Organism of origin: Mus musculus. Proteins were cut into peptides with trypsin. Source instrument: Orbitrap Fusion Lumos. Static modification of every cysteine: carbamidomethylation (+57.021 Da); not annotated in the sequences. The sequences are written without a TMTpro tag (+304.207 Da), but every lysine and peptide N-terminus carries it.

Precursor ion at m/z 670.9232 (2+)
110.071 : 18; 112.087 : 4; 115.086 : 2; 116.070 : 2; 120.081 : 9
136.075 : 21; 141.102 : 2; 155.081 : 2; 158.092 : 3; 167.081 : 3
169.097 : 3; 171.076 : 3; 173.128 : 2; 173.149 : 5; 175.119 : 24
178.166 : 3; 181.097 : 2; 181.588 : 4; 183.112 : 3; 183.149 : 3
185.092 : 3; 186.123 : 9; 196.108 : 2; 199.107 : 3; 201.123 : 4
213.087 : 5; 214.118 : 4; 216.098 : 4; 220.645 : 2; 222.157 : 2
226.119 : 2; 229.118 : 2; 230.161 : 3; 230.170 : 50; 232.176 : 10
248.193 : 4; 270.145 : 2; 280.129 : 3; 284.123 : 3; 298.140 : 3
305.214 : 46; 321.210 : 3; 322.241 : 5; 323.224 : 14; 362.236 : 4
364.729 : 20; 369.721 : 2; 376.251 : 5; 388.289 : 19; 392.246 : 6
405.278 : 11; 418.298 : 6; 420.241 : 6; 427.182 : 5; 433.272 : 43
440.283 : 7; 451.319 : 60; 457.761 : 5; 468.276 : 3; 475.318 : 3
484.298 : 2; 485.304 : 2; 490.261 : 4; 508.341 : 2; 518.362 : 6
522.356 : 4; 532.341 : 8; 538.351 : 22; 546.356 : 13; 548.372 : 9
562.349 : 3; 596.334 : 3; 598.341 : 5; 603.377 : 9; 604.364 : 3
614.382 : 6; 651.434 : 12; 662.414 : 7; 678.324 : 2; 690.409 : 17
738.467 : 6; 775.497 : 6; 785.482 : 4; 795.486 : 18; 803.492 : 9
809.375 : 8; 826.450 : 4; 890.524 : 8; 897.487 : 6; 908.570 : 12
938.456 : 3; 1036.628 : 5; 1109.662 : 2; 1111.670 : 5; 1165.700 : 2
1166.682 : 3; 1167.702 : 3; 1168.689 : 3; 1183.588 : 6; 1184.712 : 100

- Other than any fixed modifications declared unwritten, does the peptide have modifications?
  The answer is no.

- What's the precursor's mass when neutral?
  1339.832 Da = 2 × (m/z − 1.00728).

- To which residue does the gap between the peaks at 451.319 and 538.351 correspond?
  With a residue mass of 87.032, serine (S) matches the gap of 87.032.

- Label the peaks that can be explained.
  451.319 -> y1 | 305.214 -> intact tag | 433.272 -> b1 | 538.351 -> y2 | 795.486 -> y5 | 690.409 -> b4 | 546.356 -> b2 | 651.434 -> y3 | 908.570 -> y6 | 405.278 -> a1 | 803.492 -> b5 | 603.377 -> b3 | 890.524 -> b6 | 662.414 -> precursor-17^2+ | 518.362 -> a2 | 738.467 -> y4 | 775.497 -> a5 | 785.482 -> b5-18

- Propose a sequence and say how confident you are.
  * QLGSLSK	0.99

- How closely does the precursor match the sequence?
  The mass error is -0.1 ppm, as the calculated m/z is 670.9233.

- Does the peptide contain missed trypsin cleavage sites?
  No site was missed.

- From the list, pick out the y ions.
  y1, y2, y3, y4, y5 and y6.